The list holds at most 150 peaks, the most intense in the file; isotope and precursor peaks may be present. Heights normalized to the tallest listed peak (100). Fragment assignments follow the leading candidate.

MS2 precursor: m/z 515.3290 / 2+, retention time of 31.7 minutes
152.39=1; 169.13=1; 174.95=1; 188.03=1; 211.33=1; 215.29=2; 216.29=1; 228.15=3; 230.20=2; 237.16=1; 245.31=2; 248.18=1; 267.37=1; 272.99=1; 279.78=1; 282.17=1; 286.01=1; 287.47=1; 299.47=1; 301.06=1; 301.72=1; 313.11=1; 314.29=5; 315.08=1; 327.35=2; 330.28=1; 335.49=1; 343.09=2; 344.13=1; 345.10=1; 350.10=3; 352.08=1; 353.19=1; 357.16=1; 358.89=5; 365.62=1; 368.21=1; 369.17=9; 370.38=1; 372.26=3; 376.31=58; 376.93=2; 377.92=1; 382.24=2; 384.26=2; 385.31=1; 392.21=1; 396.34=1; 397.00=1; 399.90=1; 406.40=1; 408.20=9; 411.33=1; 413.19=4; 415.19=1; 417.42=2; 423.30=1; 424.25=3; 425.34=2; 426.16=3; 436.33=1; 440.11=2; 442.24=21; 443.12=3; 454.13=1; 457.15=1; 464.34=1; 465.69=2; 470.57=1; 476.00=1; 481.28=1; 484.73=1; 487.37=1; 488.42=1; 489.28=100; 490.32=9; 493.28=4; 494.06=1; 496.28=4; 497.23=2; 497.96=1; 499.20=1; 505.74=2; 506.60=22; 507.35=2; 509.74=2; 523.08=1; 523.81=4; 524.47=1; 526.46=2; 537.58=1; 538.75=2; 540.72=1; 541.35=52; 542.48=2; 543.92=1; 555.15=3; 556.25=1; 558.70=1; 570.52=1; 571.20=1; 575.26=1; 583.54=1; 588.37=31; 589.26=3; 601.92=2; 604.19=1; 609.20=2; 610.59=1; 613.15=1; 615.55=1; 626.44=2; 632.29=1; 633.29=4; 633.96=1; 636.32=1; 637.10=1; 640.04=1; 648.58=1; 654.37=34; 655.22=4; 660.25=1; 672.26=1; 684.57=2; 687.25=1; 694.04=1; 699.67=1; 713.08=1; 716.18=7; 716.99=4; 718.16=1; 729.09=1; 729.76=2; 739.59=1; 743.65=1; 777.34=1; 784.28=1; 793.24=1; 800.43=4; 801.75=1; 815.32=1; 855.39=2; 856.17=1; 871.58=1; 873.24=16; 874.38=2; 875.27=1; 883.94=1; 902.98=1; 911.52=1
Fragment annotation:
489.28 → y2
376.31 → y1
541.35 → b5
654.37 → b6
588.37 → y3
506.60 → p-H2O(2+)
442.24 → b4
490.32 → y2 isotope
408.20 → y5(2+)
314.29 → b3
358.89 → y4(2+)
655.22 → b6 isotope
424.25 → b4-H2O
443.12 → b4 isotope
589.26 → y3 isotope
626.44 → a6
542.48 → b5 isotope
215.29 → b2
Interpretation: VDVQVLK(tmt) (near certain, 99%)
Modifications: a TMT 6/10/11-plex tag on K7
Mass error: +0.2 ppm
Matched intensity: 66%
From protein: Eukaryotic translation initiation factor 4 gamma 1 (Eif4g1, Q6NZJ6)
Species: Mus musculus
Stretches of unproven order: V1-D2

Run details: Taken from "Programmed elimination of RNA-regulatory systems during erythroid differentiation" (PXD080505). Species listed for the study: Homo sapiens and Mus musculus. Conditions of this sample: material: sorted blood reticulocytes; method: TMT multiplexed, SPS-MS3 with FAIMS; fraction: BPRP fraction 12. The protein sample was treated with trypsin for digestion. Precursor fragmentation: CID. Fragment masses are of low resolution, good to about 0.5 m/z.